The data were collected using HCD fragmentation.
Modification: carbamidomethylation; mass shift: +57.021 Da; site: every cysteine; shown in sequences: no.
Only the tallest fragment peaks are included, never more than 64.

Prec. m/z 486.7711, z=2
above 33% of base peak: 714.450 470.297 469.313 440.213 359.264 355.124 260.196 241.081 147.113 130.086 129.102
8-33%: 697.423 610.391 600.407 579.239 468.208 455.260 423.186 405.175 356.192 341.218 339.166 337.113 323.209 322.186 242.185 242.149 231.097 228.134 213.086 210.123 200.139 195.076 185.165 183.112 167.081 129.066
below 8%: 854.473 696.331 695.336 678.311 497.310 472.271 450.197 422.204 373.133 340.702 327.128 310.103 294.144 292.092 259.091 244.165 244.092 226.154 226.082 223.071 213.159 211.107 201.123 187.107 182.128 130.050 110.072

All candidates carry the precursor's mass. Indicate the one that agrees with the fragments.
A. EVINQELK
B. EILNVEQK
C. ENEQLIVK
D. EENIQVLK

Answer: D

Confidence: very strong
Identified fragments: 355.124: b3-18; 147.113: y1; 241.081: b2-18; 470.297: y4-17; 260.196: y2; 130.086: y1-17; 129.102: y1-18; 359.264: y3; 469.313: y4-18; 714.450: y6; 468.208: b4-18; 200.139: NI-28 internal; 600.407: y5; 341.218: IQV internal; 231.097: a2; 228.134: NI internal; 356.192: NIQ internal; 242.185: y2-18; 455.260: NIQV internal; 697.423: y6-17; 185.165: VL-28 internal; 242.149: IQ internal; 244.165: y4(2+); 259.091: b2; 226.082: EN-18 internal; 695.336: b6-18; 213.159: VL internal; 244.092: EN internal; 373.133: b3